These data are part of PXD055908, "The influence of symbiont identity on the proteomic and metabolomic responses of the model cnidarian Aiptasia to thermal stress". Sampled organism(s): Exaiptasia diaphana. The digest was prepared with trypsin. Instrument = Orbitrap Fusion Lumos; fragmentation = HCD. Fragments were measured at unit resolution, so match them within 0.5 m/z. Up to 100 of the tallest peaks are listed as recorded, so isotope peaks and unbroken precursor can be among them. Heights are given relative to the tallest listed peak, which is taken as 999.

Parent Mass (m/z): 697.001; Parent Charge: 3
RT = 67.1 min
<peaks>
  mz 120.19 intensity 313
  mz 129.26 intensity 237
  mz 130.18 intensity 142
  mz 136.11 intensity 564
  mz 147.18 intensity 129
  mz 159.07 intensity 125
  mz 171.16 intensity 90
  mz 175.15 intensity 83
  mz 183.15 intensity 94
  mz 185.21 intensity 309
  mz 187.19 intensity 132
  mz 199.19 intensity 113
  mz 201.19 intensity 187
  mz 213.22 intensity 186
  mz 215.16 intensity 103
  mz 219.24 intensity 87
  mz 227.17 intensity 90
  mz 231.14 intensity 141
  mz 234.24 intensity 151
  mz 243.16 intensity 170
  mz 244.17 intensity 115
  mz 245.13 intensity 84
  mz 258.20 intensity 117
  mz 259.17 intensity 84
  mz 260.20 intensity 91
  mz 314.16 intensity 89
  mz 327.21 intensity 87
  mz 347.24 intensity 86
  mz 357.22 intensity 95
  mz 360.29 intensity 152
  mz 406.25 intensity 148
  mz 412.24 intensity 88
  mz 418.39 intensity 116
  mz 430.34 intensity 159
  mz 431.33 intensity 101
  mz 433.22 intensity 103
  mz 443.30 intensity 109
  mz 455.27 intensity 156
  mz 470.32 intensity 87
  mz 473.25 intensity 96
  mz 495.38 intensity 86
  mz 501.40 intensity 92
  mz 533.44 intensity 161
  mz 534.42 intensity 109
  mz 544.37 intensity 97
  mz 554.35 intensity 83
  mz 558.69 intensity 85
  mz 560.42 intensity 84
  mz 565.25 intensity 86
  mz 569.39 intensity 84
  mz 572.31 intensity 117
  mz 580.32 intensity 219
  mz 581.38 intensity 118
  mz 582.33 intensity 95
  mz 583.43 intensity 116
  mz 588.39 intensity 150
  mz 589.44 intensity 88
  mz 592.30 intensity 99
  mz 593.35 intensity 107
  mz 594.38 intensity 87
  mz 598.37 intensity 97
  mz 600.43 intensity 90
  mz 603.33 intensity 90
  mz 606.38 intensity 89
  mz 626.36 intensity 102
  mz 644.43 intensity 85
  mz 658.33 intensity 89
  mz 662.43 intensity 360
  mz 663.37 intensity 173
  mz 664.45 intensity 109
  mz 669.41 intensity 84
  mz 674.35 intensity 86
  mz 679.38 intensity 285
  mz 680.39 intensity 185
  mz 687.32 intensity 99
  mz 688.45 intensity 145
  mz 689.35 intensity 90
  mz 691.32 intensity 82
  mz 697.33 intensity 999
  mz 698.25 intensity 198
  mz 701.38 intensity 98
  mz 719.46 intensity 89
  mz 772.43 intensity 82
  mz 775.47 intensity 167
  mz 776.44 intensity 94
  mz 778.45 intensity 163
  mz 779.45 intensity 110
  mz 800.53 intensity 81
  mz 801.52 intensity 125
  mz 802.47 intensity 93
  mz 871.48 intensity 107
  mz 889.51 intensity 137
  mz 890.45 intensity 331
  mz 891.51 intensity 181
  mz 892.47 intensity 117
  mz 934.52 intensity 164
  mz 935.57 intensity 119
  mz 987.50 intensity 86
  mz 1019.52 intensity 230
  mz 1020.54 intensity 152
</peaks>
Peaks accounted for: 120.19 imm F; 136.11 imm Y; 147.18 y1; 185.21 a2; 213.22 b2; 234.24 y2; 314.16 b3; 347.24 y3; 418.39 y4; 443.30 b4; 533.44 y5; 554.35 b5-H2O; 572.31 b5; 600.43 b10 2+; 662.43 y6; 663.37 y6 isotope; 701.38 b6-H2O; 719.46 b6; 775.47 y7; 776.44 y7 isotope; 889.51 b8-H2O; 890.45 y8; 891.51 y8 isotope; 1019.52 y9; 1020.54 y9 isotope
Candidates, best first:
1) VITEEFTSYEDIEDALSK, 0.99
Mods: none
Formula: C92H141N19O36
Theoretical neutral mass: 2087.9787 Da
Bonds covered: 14 of 17
Protein: Gelsolin-like domain-containing protein (A0A913XRM5)
Location: 255-272
Taxon: Exaiptasia diaphana